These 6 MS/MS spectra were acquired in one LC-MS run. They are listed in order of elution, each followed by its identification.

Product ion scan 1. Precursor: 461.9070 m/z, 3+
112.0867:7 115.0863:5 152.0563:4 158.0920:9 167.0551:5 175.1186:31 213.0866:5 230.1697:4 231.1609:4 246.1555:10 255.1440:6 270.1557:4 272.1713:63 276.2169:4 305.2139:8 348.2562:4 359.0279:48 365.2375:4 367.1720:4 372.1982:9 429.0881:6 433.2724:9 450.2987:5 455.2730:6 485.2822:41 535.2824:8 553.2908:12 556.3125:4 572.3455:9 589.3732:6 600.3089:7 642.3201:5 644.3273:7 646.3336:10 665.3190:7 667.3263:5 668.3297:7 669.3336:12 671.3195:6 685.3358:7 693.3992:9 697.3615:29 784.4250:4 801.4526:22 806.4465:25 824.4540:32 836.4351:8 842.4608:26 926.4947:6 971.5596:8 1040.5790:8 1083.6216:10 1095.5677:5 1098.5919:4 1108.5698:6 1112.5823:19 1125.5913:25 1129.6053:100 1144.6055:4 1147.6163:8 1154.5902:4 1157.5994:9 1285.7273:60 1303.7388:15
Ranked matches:
1. (tmtpro)-QRPDLGS(ph)AR (almost certain)
PTMs: a TMTpro tag on the N-terminus and phosphorylation on S7
Share of listed intensity explained: 26%
Protein: DNA replication licensing factor MCM4 (Mcm4, P49717)
Order not fixed by the main ion series: P3-D4, L5-G6
Fragment assignments:
- 112.0867: immonium R-NH3
- 158.0920: y1-NH3
- 175.1186: y1
- 246.1555: y2
- 305.2139: intact tag
- 372.1982: y4-H3PO4
- 433.2724: b1
- 485.2822: y5-H3PO4
- 556.3125: b8-H3PO4++
- 572.3455: b2-NH3
- 589.3732: b2
- 600.3089: y6-H3PO4
- 697.3615: y7-H3PO4
- 784.4250: b4-NH3
- 801.4526: b4
- 971.5596: b6
- 1040.5790: b7-H3PO4

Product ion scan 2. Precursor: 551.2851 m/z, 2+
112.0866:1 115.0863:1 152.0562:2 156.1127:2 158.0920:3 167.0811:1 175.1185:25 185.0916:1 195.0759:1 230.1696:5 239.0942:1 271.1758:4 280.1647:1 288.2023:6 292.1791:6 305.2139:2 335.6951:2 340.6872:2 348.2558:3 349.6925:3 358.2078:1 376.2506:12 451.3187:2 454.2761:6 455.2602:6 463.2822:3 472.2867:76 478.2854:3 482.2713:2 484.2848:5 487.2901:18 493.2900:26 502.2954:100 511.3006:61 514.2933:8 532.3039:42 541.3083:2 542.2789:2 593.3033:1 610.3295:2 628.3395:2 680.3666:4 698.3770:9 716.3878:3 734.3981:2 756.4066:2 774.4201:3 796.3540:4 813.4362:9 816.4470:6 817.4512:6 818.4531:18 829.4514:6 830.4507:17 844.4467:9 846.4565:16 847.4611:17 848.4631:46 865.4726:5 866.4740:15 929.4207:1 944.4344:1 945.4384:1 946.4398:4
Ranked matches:
1. (tmtpro)-ASS(ph)PSLR (almost certain)
PTMs: a TMTpro tag on the N-terminus and phosphorylation on S3
Share of listed intensity explained: 47%
Protein: LIM domain and actin-binding protein 1 (Lima1, Q9ERG0)
Order not fixed by the main ion series: P4-S5
Fragment assignments:
- 112.0866: immonium R-NH3
- 158.0920: y1-NH3
- 167.0811: PS-H2O internal
- 175.1185: y1
- 185.0916: PS internal
- 271.1758: y2-NH3
- 288.2023: y2
- 305.2139: intact tag
- 348.2558: a1
- 358.2078: y3-NH3
- 376.2506: b1
- 454.2761: y4-H2O
- 455.2602: y4-NH3
- 463.2822: b2
- 472.2867: y4
- 502.2954: p-H3PO4++
- 532.3039: b3-H3PO4
- 541.3083: y5-H3PO4
- 542.2789: p-H2O++
- 628.3395: y6-H3PO4
- 716.3878: b5-H3PO4
- 796.3540: b5-H2O

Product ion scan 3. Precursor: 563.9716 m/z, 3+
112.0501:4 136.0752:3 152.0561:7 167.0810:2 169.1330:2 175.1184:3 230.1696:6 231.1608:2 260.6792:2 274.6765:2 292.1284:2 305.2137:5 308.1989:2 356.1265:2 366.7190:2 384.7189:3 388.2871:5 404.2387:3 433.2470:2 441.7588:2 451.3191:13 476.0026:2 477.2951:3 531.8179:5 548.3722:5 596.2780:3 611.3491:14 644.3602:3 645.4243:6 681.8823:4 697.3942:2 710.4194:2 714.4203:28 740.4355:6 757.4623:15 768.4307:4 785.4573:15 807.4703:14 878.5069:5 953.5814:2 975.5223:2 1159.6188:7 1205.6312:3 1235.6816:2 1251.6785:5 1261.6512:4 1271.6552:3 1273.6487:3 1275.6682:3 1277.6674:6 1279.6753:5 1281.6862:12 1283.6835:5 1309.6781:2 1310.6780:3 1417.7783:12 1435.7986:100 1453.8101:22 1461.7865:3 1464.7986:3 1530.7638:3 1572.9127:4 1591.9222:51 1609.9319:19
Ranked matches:
1. (tmtpro)-RSPS(ph)APVC(cam)K(tmtpro) (highly likely)
2. (tmtpro)-RS(ph)PSAPVC(cam)K(tmtpro) (less likely)
The doubt is over which residue is modified.
PTMs: a TMTpro tag on the N-terminus, phosphorylation on S4, carbamidomethylation on C8 and a TMTpro tag on K9
Share of listed intensity explained: 22%
Protein: Protein FAM117B (Fam117b, Q3U3E2)
Order not fixed by the main ion series: P3-S4
Fragment assignments for the leading candidate:
- 231.1608: b1++
- 274.6765: b2++
- 305.2137: intact tag
- 404.2387: y4++
- 441.7588: b6-H3PO4++
- 451.3191: y1
- 611.3491: y2
- 710.4194: y3
- 714.4203: b4-H3PO4
- 785.4573: b5-H3PO4
- 807.4703: y4
- 878.5069: y5

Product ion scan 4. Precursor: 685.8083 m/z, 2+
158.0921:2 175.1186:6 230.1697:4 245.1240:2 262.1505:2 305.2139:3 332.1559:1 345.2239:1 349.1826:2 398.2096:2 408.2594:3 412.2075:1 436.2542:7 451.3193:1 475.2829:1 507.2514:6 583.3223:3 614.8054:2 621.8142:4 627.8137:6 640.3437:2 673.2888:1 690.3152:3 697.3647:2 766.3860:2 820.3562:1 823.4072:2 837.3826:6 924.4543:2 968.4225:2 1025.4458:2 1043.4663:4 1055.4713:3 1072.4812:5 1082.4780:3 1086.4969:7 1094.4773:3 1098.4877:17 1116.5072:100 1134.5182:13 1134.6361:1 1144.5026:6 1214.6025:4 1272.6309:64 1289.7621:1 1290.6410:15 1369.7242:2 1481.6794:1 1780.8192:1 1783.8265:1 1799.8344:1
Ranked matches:
1. (tmtpro)-MFGGS(ph)GTSSR (almost certain)
PTMs: a TMTpro tag on the N-terminus and phosphorylation on S5
Share of listed intensity explained: 16%
Protein: Vimentin (Vim, P20152)
Order not fixed by the main ion series: G6-T7
Fragment assignments:
- 158.0921: y1-NH3
- 175.1186: y1
- 245.1240: y2-NH3
- 262.1505: y2
- 305.2139: intact tag
- 332.1559: y3-NH3
- 349.1826: y3
- 408.2594: a1
- 436.2542: b1
- 507.2514: y5
- 583.3223: b2
- 640.3437: b3
- 690.3152: y8-H3PO4
- 697.3647: b4
- 766.3860: b5-H3PO4
- 823.4072: b6-H3PO4
- 837.3826: y9-H3PO4
- 924.4543: b7-H3PO4

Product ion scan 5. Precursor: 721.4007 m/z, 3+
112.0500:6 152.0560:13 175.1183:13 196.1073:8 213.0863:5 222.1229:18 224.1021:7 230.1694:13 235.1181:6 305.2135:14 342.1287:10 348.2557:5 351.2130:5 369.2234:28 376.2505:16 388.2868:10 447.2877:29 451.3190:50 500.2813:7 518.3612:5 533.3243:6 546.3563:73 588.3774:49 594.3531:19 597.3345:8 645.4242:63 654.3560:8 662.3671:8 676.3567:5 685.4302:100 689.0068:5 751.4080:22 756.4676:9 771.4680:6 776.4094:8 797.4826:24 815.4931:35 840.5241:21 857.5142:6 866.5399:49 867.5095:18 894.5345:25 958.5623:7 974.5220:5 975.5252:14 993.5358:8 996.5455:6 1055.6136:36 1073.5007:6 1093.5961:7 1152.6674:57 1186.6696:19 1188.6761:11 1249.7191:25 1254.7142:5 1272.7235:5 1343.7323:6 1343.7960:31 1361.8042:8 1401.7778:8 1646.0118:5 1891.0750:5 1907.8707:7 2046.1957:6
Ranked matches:
1. (tmtpro)-AAVVTS(ph)PPPTTAPHK(tmtpro) (highly likely)
2. (tmtpro)-AAVVT(ph)SPPPTTAPHK(tmtpro) (less likely)
The doubt is over which residue is modified.
PTMs: a TMTpro tag on the N-terminus, phosphorylation on S6 and a TMTpro tag on K15
Share of listed intensity explained: 52%
Protein: Alpha-adducin (Add1, Q9QYC0)
Order not fixed by the main ion series: T5-S6
Fragment assignments for the leading candidate:
- 235.1181: PH internal
- 305.2135: intact tag
- 348.2557: a1
- 376.2505: b1
- 447.2877: b2
- 451.3190: y1
- 518.3612: a3
- 546.3563: b3
- 588.3774: y2
- 645.4242: b4
- 685.4302: y3
- 756.4676: y4
- 815.4931: b6-H3PO4
- 857.5142: y5
- 958.5623: y6
- 1055.6136: y7
- 1152.6674: y8
- 1249.7191: y9

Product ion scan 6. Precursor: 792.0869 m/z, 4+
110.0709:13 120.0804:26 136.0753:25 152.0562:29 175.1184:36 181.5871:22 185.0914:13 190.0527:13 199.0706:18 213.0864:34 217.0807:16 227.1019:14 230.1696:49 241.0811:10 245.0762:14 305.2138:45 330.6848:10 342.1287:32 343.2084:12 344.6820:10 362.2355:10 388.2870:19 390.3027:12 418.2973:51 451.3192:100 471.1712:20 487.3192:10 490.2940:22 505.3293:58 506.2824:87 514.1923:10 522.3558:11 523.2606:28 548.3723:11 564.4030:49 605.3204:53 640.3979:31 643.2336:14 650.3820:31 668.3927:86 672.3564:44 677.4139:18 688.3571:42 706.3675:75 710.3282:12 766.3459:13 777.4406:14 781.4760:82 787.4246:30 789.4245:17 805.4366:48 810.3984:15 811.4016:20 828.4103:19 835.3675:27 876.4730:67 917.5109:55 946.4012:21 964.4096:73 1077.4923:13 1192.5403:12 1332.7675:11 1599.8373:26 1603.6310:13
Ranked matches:
1. (tmtpro)-GQDTVAIEGFT(ph)DEENIES(ph)GGEGQYR (almost certain)
PTMs: a TMTpro tag on the N-terminus, phosphorylation on T11 and phosphorylation on S18
Share of listed intensity explained: 34%
Protein: Glutamine and serine-rich protein 1 (Qser1, A0A338P6K9)
Order not fixed by the main ion series: I7-S18, G19-E21, G22-Y24
Fragment assignments:
- 120.0804: immonium F
- 136.0753: immonium Y
- 175.1184: y1
- 305.2138: intact tag
- 362.2355: b1
- 490.2940: b2
- 523.2606: y4
- 605.3204: b3
- 688.3571: b4-H2O
- 706.3675: b4
- 766.3459: y7
- 777.4406: a5
- 787.4246: b5-H2O
- 805.4366: b5
- 835.3675: y8-H3PO4
- 876.4730: b6
- 964.4096: y9-H3PO4
- 1077.4923: y10-H3PO4

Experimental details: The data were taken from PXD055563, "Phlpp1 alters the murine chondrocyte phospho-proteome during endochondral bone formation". Taxon: Mus musculus. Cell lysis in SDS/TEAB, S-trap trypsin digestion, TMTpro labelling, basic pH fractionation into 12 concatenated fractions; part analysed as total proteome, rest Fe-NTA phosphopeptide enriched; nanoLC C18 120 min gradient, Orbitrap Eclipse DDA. Conditions of this sample: material: chondrocytes; extract: phosphopeptide enriched (Fe-NTA); fraction: 01. Proteolytic enzyme: trypsin.